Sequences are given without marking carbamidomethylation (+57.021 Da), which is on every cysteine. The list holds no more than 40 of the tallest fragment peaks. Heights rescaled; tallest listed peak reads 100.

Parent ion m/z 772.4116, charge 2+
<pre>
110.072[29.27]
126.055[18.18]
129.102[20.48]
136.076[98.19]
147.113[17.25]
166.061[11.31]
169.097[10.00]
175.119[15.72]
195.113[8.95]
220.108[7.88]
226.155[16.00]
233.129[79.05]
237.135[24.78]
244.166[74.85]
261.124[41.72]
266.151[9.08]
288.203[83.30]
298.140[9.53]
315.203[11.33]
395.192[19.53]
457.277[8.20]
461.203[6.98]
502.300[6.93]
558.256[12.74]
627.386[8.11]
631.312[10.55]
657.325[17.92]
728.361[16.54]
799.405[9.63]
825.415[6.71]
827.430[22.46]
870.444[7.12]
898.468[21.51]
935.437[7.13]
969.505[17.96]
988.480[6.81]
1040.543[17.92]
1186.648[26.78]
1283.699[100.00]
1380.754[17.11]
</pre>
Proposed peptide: YPPPAEYVAVAAAPK
Chance of being right: 99%
Modifications: none
Elemental formula: C74H110N16O20
Calculated monoisotopic mass: 1542.8082 Da
Precursor error: +0.3 ppm
Share of listed intensity explained: 66%
Precursor neutral mass: 1542.809 Da
Order taken from the database: P4-V8
Matched peaks: {"y1-H2O": 129.10, "imm. Y": 136.08, "y1": 147.11, "internal PA": 169.10, "internal PP": 195.11, "y2-H2O": 226.16, "a2": 233.13, "y2": 244.17, "b2": 261.12, "internal PPA": 266.15, "internal PAE": 298.14, "y3": 315.20, "internal PPAE": 395.19, "y5": 457.28, "internal PAEY": 461.20, "internal PPAEY": 558.26, "y7": 627.39, "internal PAEYVA": 631.31, "internal PPAEYV": 657.33, "b9": 988.48, "y12": 1186.65, "y13": 1283.70, "y14": 1380.75}

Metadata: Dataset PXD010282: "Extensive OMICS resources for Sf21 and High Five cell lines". Organisms in this study: Spodoptera frugiperda and Trichoplusia ni. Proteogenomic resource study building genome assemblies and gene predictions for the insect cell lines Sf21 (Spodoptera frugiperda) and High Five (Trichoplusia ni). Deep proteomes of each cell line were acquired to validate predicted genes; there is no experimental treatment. Recorded for this sample: strain: Sf21; material: cells; extract: tryptic peptides, high pH reversed-phase prefractionated; method: MaxQuant Andromeda peak list, HCD FTMS. Protein cleavage by trypsin. The peak lists were processed by MaxQuant, which moves fragments of known charge to their 1+ m/z.